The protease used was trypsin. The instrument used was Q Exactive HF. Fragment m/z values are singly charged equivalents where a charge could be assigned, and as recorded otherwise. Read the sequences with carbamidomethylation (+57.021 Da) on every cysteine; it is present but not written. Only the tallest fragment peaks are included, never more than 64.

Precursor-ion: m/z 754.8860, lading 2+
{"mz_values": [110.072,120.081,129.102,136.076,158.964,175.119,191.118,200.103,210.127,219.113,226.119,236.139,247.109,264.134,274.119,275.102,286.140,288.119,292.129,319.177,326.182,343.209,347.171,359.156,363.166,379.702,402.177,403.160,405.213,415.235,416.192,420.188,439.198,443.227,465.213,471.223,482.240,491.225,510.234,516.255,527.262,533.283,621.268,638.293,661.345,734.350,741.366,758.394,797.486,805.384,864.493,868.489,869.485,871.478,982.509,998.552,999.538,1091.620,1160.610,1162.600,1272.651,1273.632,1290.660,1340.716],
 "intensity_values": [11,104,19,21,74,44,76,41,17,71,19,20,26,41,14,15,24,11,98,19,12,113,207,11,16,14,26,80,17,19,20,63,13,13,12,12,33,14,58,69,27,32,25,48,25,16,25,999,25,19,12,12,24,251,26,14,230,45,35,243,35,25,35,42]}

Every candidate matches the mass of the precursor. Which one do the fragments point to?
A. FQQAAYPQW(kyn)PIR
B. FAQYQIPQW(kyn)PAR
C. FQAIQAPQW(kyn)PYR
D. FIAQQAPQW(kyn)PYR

FAQYQIPQW(kyn)PAR, candidate B. b and y ions matched in the spectrum: 1 for A, 14 for B, 3 for C and 1 for D.

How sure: 90%
Assignments:
120.081: immonium F
136.076: immonium Y
175.119: y1
191.118: a2
200.103: internal-AQ
219.113: b2
226.119: internal-PQ
264.134: internal-QY-CO
292.129: internal-QY
319.177: a3
326.182: y3-NH3
343.209: y3
347.171: b3
363.166: internal-AQY
379.702: y6^2+
405.213: internal-YQI
416.192: internal-PQW(kyn)
420.188: internal-QYQ
482.240: a4
491.225: internal-AQYQ
510.234: b4
516.255: y4-NH3
533.283: y4
621.268: b5-NH3
638.293: b5
661.345: y5
734.350: b6-NH3
741.366: y6-NH3
758.394: y6
871.478: y7
982.509: y8-NH3
999.538: y8
1162.600: y9
1273.632: y10-NH3
1290.660: y10